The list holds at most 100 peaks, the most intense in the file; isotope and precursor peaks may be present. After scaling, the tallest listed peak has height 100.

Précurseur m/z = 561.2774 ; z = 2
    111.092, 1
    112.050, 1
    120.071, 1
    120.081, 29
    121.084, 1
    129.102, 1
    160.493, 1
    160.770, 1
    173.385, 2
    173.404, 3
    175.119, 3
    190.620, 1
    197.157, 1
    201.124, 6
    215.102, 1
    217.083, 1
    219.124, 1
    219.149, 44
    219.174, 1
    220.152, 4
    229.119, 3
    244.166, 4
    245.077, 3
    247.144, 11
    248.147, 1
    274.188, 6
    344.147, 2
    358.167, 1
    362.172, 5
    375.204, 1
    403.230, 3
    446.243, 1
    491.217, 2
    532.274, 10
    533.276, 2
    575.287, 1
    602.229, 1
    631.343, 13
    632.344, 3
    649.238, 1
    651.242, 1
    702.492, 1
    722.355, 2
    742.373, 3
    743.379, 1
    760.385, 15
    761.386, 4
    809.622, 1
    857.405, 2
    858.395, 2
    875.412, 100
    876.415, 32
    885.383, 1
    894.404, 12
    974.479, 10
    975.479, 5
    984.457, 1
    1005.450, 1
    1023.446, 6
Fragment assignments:
y1	175.119
y2	274.188
y3	403.230
y4	532.274
y5	631.343
y6	760.385
y7	875.412
y8	974.479
b2	247.144
b3	362.172
b4	491.217
y6-H2O	742.373
y7-H2O	857.405
a2	219.149
internal EV-CO	201.124
internal VD	215.102
internal DE-CO	217.083
internal EV	229.119
internal DE	245.077
internal VDE	344.147
Imm-F	120.081
Imm-F M+1	121.084
a2 M+1	220.152
b2 M+1	248.147
y4 M+1	533.276
y5 M+1	632.344
y6-H2O M+1	743.379
y6 M+1	761.386
y7 M+1	876.415
y8 M+1	975.479
Proposed peptide: FVDEVEQ(deam)VR 0.99
Molecular formula: C49H76N12O18
Theoretical neutral mass: 1120.5401 Da
Precursor mass error: +0.2 ppm
Backbone bonds with an ion: 8 of 8
Protein match: Proline iminopeptidase (fpaP, A0A0D8FUQ1)
Protein positions: 101-109
Protein's organism: Ferrimicrobium acidiphilum
Precursor neutral mass: 1120.540 Da
Order taken from the database: none

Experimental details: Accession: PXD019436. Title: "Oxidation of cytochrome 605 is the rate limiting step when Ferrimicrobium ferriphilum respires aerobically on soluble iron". The analysed material came from Ferrimicrobium acidiphilum DSM 19497. Proteins were subjected to digestion with trypsin. Spectra from Orbitrap Fusion, fragmentation method HCD.